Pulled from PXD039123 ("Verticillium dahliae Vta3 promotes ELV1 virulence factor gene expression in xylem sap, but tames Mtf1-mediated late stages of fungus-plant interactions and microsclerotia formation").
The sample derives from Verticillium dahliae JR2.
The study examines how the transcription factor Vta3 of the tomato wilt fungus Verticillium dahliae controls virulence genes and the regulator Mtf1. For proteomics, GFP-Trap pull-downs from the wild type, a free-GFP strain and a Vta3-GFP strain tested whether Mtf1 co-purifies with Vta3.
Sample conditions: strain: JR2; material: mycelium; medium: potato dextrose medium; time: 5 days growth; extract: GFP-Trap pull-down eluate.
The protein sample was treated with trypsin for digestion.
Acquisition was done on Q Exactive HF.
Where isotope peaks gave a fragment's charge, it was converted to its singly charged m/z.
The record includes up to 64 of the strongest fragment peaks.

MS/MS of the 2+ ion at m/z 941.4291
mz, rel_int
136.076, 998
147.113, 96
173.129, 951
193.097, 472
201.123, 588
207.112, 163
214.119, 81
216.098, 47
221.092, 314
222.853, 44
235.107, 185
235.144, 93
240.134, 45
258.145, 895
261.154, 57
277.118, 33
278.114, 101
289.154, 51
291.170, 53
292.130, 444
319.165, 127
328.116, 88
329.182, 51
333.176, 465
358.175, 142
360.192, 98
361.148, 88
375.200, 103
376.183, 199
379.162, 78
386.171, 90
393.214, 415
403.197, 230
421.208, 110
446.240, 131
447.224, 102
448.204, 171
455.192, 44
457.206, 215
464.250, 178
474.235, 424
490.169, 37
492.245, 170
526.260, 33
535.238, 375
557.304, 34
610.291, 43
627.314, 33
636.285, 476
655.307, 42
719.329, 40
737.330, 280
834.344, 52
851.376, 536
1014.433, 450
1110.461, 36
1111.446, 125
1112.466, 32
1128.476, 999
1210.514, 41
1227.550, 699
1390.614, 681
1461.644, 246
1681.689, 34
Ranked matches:
- SLGYAYVNYNTTSDGEK | confident
Mods: none
Calculated mass: 1880.8428 Da
Precursor mass error: +0.4 ppm
Bonds covered: 14 of 16
Observed mass: 1880.844 Da
Order not shown by the fragments: S1-L2, G15-E16
Annotation: 147.113 [y1 +K], 333.176 [y3 +GE], 448.204 [y4 +D], 535.238 [y5 +S], 636.285 [y6 +T], 737.330 [y7 +T], 851.376 [y8 +N], 1014.433 [y9 +Y], 1128.476 [y10 +N], 1227.550 [y11 +V], 1390.614 [y12 +Y], 1461.644 [y13 +A], 201.123 [b2 +SL], 258.145 [b3 +G], 421.208 [b4 +Y], 492.245 [b5 +A], 655.307 [b6 +Y], 719.329 [y7-H2O], 834.344 [y8-NH3], 1110.461 [y10-H2O], 1111.446 [y10-NH3], 1210.514 [y11-NH3], 240.134 [b3-H2O], 403.197 [b4-H2O], 474.235 [b5-H2O], 173.129 [a2], 393.214 [a4], 464.250 [a5], 627.314 [a6], 193.097 [int. GY-CO], 207.112 [int. YA-CO], 214.119 [int. VN], 216.098 [int. NT], 221.092 [int. GY], 235.107 [int. YA], 278.114 [int. NY], 292.130 [int. GYA], 361.148 [int. YNT-H2O], 379.162 [int. YNT], 455.192 [int. GYAY], 136.076 [Imm-Y]